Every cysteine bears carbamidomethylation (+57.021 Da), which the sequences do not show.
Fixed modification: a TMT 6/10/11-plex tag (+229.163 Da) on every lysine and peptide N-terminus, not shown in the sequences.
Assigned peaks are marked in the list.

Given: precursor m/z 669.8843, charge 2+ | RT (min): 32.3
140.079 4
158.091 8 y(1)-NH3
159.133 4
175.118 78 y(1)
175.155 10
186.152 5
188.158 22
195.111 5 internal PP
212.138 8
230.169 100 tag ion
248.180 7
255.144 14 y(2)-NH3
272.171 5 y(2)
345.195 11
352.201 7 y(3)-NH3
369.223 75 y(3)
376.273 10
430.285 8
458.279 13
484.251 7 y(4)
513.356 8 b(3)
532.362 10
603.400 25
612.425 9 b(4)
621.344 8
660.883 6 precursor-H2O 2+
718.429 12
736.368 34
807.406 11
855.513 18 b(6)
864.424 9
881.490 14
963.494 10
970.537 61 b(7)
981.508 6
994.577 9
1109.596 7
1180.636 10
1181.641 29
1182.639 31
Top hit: LGLVQDDPPR
Probability correct: 0.99
Runners-up: nothing close
Modified residues: only the fixed ones
Chemical formula: C56[13C]4H100N15[15N]O18
Calculated monoisotopic mass: 1337.7506 Da
Matched intensity: 55%
Cleavages seen: 6 of 9
Residues the ladder does not order: L1-L3, Q5-D6

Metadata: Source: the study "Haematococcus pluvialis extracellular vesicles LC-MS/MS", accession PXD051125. Sample details: organism: Haematococcus pluvialis; material: extracellular vesicles from culture medium; treatment: high light (350 µmol/m2/s) and sodium acetate (45 mM) stress; extract: exosome protein extraction kit, tryptic peptides; method: TMT labelling, HPLC fractionation, LC-MS/MS. Digestion was done with trypsin.